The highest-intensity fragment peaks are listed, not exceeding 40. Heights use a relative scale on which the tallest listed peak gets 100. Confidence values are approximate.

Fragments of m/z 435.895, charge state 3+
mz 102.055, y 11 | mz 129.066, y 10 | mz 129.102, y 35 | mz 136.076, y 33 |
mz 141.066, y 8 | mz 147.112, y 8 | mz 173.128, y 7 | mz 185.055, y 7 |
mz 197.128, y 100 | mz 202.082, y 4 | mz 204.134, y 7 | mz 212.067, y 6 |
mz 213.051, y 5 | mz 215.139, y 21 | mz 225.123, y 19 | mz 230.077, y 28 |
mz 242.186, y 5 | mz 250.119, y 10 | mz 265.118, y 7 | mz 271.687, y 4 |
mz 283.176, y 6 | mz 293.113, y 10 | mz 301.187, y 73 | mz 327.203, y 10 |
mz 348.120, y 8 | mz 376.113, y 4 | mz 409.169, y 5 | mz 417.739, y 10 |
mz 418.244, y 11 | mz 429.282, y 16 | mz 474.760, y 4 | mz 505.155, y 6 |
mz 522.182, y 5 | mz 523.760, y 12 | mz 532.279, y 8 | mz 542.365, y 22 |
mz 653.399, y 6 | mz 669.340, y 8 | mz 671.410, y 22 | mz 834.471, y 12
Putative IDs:
  ELDNYEIKPGK [near certain, 99%]
Mods: none
Formula: C58H92N14O20
Bonds covered: 9 of 10
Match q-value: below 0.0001
Precursor neutral mass: 1304.663 Da
Order taken from the database: E1-L2
Peaks accounted for: 147.112 (y1); 204.134 (y2); 301.187 (y3); 429.282 (y4); 542.365 (y5); 271.687 (y5++); 671.410 (y6); 834.471 (y7); 417.739 (y7++); 474.760 (y8++); 532.279 (y9++); 129.102 (y1-H2O); 283.176 (y3-H2O); 653.399 (y6-H2O); 327.203 (y6-H2O++); 523.760 (y9-NH3++); 225.123 (b2-H2O); 102.055 (a1); 215.139 (a2); 202.082 (int(DN-CO)); 230.077 (int(DN)); 242.186 (int(IK)); 265.118 (int(YE-CO)); 293.113 (int(YE)); 522.182 (int(DNYE)); 136.076 (imm Y); 418.244 (y7++ isotope)

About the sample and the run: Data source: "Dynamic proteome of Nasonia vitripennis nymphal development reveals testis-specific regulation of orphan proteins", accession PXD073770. The specimen is from Nasonia vitripennis. Tissues crushed in liquid nitrogen, lysed in PBS with 0.1% SDS and protease inhibitors; 15 µg short-run SDS-PAGE, single band in-gel reduced, alkylated, trypsin-digested; label-free nanoLC-MS/MS on Q Exactive HF. Proteins were subjected to digestion with trypsin. MS instrument: Q Exactive HF.